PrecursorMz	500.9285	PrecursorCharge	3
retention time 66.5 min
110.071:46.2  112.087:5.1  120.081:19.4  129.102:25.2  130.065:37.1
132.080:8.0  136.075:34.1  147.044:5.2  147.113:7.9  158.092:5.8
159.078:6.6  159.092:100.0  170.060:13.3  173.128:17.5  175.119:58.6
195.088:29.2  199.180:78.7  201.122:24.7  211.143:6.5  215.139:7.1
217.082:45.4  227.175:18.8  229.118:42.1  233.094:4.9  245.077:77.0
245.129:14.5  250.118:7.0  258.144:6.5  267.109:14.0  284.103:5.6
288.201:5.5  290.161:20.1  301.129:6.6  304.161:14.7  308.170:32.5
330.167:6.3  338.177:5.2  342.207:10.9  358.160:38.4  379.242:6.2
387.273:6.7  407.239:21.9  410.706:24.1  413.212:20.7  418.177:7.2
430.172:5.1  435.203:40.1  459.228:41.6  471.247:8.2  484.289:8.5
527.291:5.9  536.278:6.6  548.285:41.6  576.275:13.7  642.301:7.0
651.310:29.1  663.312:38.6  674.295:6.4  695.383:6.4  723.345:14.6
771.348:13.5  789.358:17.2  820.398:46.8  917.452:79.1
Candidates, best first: {"LLDEIPPFYHEK": "secure, 99%"}
Modifications: none | Share of listed intensity explained: 40% | Bond coverage: 9 of 11 | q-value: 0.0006 | Protein: Fibrinogen C-terminal domain-containing protein (DPMN_051349, A0A9D4CHP6) | Precursor neutral mass: 1499.764 Da | Cleavage: one end was not made by the enzyme | Stretches of unproven order: H10-E11
Labelled peaks: 110.071 imm(H), 120.081 imm(F), 129.102 y1-H2O, 136.075 imm(Y), 147.113 y1, 199.180 a2, 227.175 b2, 258.144 y2-H2O, 342.207 b3, 358.160 LDE internal, 410.706 y6++, 413.212 y3, 430.172 YHE internal, 459.228 y7++, 471.247 b4, 576.275 y4, 642.301 PPFYH internal, 674.295 PFYHE internal, 723.345 y5, 771.348 PPFYHE internal, 820.398 y6, 917.452 y7

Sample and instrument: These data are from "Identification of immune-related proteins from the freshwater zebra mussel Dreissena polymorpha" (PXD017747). The sample is from Dreissena polymorpha. Protein cleavage by trypsin. Which instrument? Q Exactive HF.